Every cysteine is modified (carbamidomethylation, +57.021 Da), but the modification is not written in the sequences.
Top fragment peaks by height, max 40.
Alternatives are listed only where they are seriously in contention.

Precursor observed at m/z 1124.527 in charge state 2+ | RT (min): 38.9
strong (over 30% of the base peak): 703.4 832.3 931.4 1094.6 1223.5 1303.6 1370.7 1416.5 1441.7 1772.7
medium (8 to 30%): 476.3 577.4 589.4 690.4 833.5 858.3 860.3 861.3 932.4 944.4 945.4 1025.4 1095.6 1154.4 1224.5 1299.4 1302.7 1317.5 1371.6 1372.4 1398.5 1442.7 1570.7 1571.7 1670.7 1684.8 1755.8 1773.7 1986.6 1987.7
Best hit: TLDAYNEAFEYVENLDVSR [99%]
Modifications: none | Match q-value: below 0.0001 | Observed mass: 2247.039 Da
Peaks accounted for: 832.3 (y7) | 1223.5 (y10) | 1094.6 (y9) | 1370.7 (y11) | 931.4 (y8) | 1441.7 (y12) | 1416.5 (b12) | 1772.7 (b15) | 703.4 (y6) | 833.5 (y7+i) | 1095.6 (y9+i) | 1442.7 (y12+i) | 1371.6 (y11+i) | 1684.8 (y14) | 1224.5 (y10+i) | 476.3 (y4) | 1154.4 (b10) | 1570.7 (y13) | 932.4 (y8+i) | 1317.5 (b11) | 1571.7 (y13+i) | 861.3 (b8-17) | 1773.7 (b15+i) | 1025.4 (b9) | 1755.8 (b15-17) | 860.3 (b8-18) | 1299.4 (b11-18) | 589.4 (y5)

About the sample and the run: Derived from Eubacterium limosum. Cleavage enzyme: trypsin. The mass spectrometer used for acquisition was Orbitrap Fusion. The fragment scans are low resolution (about ±0.5 m/z).